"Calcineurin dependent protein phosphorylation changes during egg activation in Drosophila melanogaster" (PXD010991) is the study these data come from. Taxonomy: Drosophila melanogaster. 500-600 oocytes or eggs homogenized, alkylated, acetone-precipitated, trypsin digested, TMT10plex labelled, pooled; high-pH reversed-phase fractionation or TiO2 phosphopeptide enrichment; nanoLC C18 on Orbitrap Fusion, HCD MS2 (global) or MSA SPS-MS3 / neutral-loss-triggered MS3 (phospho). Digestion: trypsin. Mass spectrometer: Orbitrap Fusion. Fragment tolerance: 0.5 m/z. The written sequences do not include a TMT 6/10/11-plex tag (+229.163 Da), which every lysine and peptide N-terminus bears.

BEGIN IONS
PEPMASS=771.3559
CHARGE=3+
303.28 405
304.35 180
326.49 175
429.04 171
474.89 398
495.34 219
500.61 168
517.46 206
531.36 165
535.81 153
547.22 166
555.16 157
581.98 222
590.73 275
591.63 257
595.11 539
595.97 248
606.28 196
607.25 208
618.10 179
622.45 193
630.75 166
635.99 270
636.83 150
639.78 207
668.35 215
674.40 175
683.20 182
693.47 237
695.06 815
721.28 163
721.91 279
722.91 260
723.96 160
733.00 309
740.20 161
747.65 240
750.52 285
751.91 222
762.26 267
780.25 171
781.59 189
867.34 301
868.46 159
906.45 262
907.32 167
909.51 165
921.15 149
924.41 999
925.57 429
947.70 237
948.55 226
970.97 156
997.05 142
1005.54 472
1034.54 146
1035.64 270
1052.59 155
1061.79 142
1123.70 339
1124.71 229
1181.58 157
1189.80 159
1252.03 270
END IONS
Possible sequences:
1) QHS(ph)SAQLQAQGSSSSTDQR - 65%
2) QHSS(ph)AQLQAQGSSSSTDQR - 35%
Organism: Drosophila melanogaster
Observed mass: 2311.046 Da
What each peak is for the first candidate:
y2 303.28
y5 606.28
y6 693.47
y8 867.34
y9 924.41
y10 1052.59
y11 1123.70
y13++ 683.20
y17++ 909.51
b2 495.34
b6++ 474.89
b7 1061.79
b7++ 531.36
b8 1189.80
b10++ 695.06
b17++ 1005.54
b4-H3PO4++ 326.49
b9-H3PO4++ 581.98
y8 M+1 868.46
y9 M+1 925.57
y11 M+1 1124.71